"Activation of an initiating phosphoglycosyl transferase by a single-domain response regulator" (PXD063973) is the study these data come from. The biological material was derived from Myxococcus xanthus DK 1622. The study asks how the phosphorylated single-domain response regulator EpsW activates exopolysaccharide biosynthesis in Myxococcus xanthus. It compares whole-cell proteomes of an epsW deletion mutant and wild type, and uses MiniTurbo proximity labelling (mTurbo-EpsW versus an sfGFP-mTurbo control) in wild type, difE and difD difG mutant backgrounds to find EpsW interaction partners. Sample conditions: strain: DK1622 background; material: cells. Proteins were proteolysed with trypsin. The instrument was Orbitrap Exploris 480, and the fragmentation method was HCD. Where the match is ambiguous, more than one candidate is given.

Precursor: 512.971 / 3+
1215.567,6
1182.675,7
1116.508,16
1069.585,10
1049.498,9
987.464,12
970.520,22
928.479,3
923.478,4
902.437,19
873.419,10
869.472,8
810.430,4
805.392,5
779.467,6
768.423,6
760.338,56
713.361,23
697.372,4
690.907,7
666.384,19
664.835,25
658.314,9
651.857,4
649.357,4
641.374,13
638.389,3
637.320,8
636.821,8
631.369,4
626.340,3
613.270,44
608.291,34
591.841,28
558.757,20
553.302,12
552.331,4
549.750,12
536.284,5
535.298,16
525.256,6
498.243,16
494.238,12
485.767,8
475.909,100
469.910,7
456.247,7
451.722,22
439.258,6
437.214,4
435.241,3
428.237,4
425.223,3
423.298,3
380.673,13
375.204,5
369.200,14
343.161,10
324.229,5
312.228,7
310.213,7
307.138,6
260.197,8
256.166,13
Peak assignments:
- y2 +LK, 260.197
- y5 +LEE, 631.369
- y6 +H, 768.423
- y7 +T, 869.472
- y7^2, 435.241
- y8 +T, 970.520
- y8^2, 485.767
- y9 +V, 1069.585
- y9^2, 535.298
- y10 +L, 1182.675
- y10^2, 591.841
- y11^2 +V, 641.374
- y12^2 +V, 690.907
- b3 +GVV, 256.166
ID: GVVVLVTTHLEELK
Estimated probability: 99%
Close rivals: nothing close
Calculated mass: 1535.8923 Da | Matched intensity: 19%